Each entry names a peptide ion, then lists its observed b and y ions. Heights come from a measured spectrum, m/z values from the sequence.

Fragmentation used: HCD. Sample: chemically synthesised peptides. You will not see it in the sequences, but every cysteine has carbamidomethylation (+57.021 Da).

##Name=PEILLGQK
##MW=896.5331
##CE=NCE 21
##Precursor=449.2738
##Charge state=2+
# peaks
147.113	33 [y1]
227.103	80 [b2]
332.193	16 [y3]
340.187	32 [b3]
445.277	18 [y4]
558.361	30 [y5]
671.445	100 [y6]
800.488	52 [y7]
//

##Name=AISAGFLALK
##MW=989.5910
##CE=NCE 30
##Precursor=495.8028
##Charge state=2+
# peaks
147.113	24 [y1]
185.128	50 [b2]
260.197	7 [y2]
272.160	10 [b3]
296.197	4 [y5^2]
331.234	4 [y3]
403.742	3 [y8^2]
460.284	4 [y9^2]
547.287	8 [b6]
648.408	25 [y6]
660.372	8 [b7]
719.445	12 [y7]
806.477	100 [y8]
//

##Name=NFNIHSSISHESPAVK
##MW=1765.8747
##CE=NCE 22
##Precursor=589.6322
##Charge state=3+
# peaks
147.113	12 [y1]
246.181	2 [y2]
262.119	32 [b2]
376.162	10 [b3]
384.206	9 [y7^2]
414.271	2 [y4]
427.722	7 [y8^2]
484.264	1 [y9^2]
489.246	8 [b4]
500.746	2 [b9^2]
501.303	5 [y5]
527.780	3 [y10^2]
569.275	9 [b10^2]
571.296	21 [y11^2]
626.305	7 [b5]
630.346	9 [y6]
633.797	10 [b11^2]
639.826	63 [y12^2]
677.313	5 [b12^2]
696.367	26 [y13^2]
753.389	100 [y14^2]
761.358	11 [b14^2]
767.405	3 [y7]
810.892	18 [b15^2]
826.923	5 [y15^2]
854.437	3 [y8]
913.453	1 [b8]
1000.485	3 [b9]
//

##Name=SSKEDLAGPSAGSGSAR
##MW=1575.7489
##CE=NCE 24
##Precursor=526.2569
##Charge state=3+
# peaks
175.071	3 [b2]
175.119	2 [y1]
239.124	2 [y5^2]
246.156	1 [y2]
267.635	1 [y6^2]
303.154	2 [y7^2]
333.188	3 [y3]
366.182	5 [b7^2]
390.210	17 [y4]
394.693	6 [b8^2]
395.196	89 [y9^2]
423.707	42 [y10^2]
432.209	1 [b4]
443.219	4 [b9^2]
459.225	5 [y11^2]
477.242	22 [y5]
486.735	13 [b10^2]
515.767	1 [y12^2]
522.254	6 [b11^2]
534.263	100 [y6]
547.236	5 [b5]
550.765	4 [b12^2]
573.281	1 [y13^2]
594.281	3 [b13^2]
605.300	32 [y7]
660.320	14 [b6]
692.332	26 [y8]
701.850	3 [y15^2]
731.357	30 [b7]
788.378	44 [b8]
789.385	25 [y9]
846.406	7 [y10]
917.444	1 [y11]
972.463	4 [b10]
//

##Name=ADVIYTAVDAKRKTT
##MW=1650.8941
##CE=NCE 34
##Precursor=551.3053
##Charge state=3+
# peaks
120.066	1 [y1]
187.071	21 [b2]
221.113	1 [y2]
286.140	37 [b3]
349.208	2 [y3]
352.724	5 [y6^2]
399.224	3 [b4]
410.238	4 [y7^2]
459.772	10 [y8^2]
495.291	24 [y9^2]
505.309	6 [y4]
545.814	50 [y10^2]
627.346	100 [y11^2]
633.404	7 [y5]
663.335	1 [b6]
683.888	50 [y12^2]
704.441	18 [y6]
733.422	13 [y13^2]
790.936	6 [y14^2]
819.468	32 [y7]
918.537	18 [y8]
989.574	21 [y9]
1090.621	17 [y10]
1253.685	6 [y11]
//

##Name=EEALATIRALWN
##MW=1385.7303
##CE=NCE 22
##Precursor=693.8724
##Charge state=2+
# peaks
133.061	25 [y1]
259.092	22 [b2]
319.140	100 [y2]
330.130	44 [b3]
432.224	8 [y3]
437.251	1 [y7^2]
443.214	27 [b4]
472.769	1 [y8^2]
478.264	4 [b9^2]
503.261	10 [y4]
514.251	23 [b5]
529.311	3 [y9^2]
534.806	10 [b10^2]
564.830	6 [y10^2]
615.298	10 [b6]
627.846	44 [b11^2]
629.351	1 [y11^2]
659.362	37 [y5]
728.383	3 [b7]
772.446	26 [y6]
873.494	64 [y7]
884.484	11 [b8]
944.531	72 [y8]
955.521	9 [b9]
1057.615	17 [y9]
1068.605	67 [b10]
1128.652	15 [y10]
1254.684	13 [b11]
//

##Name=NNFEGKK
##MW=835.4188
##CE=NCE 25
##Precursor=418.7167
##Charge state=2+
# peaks
147.113	21 [y1]
229.093	50 [b2]
275.208	3 [y2]
304.674	2 [y5^2]
332.229	20 [y3]
361.695	28 [y6^2]
376.162	14 [b3]
461.272	34 [y4]
505.204	5 [b4]
562.226	1 [b5]
608.340	100 [y5]
690.321	1 [b6]
722.383	33 [y6]
//